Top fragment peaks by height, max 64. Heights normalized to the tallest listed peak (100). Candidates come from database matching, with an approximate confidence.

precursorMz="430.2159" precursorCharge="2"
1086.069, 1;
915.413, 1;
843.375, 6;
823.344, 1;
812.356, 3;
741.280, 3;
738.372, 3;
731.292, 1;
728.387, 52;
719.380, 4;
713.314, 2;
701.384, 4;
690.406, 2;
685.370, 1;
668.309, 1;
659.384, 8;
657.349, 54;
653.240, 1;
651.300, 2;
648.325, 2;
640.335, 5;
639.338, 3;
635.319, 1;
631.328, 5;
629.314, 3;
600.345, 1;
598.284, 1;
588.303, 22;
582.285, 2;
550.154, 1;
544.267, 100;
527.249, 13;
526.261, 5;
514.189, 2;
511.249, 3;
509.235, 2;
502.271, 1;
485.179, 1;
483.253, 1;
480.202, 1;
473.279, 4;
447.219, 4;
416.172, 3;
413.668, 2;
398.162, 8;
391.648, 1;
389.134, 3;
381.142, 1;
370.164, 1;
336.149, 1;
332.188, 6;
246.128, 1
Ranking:
1. MALPDNAK (0.99)
Formula: C36H62N10O12S
Mass error: -11.3 ppm
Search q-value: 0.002
Source protein: Transcription factor CBF/NF-Y/archaeal histone domain-containing protein (PDIGIT_LOCUS2241, A0A9W4XES8)
Protein positions: 56-63
Species: Periconia digitata
Precursor neutral mass: 858.417 Da
Order not shown by the fragments: N6-A7
Marked peaks: y5 = 544.267; y6 = 657.349; y7 = 728.387; int(PDNA) = 398.162; y3 = 332.188; y5-H2O = 526.261; y4 = 447.219; y6-H2O = 639.338; b7 = 713.314

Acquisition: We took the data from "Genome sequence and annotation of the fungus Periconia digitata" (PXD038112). The sample analysed here came from Periconia digitata. Conditions of this sample: strain: Y3 (CNCM I-4278); material: mycelium. The sample was digested using trypsin. For these measurements the instrument was timsTOF Pro.